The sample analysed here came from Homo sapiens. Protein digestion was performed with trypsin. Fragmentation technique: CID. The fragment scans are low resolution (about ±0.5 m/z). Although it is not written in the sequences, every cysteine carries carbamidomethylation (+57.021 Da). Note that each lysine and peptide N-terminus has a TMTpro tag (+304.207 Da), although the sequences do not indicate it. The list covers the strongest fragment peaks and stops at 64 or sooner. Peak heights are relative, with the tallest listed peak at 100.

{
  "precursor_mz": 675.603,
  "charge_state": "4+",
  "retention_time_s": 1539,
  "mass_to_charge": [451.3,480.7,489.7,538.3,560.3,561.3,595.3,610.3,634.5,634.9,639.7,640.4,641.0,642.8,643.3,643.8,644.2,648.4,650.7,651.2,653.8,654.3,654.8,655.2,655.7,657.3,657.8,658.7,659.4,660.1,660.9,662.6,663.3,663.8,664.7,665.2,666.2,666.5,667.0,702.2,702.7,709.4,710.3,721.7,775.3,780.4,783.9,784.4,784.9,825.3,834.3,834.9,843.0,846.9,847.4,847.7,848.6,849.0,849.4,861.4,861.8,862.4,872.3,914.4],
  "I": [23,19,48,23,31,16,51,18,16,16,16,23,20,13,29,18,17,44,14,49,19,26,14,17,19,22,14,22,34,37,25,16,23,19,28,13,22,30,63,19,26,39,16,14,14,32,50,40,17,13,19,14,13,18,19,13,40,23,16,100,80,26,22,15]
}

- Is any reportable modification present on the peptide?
  No reportable modification.

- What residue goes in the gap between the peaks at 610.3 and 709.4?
  The interval measures 99.1 and matches valine (V), residue mass 99.1.

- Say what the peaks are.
  y1 = 451.3, y2 = 538.3, y3 = 595.3, b3 = 610.3, b9++ = 666.5, b4 = 709.4, b4 M+1 = 710.3, y5 = 780.4, y12++ = 783.9, b12++ = 861.4, b5 = 872.3, y14++ = 914.4

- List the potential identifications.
  SMSVYCTPTRPHPTGQGSK, probability 0.99

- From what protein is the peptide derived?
  Sarcoplasmic/endoplasmic reticulum calcium ATPase 3 (ATP2A3, Q93084), residues 493 to 511.

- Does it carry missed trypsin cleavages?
  None present.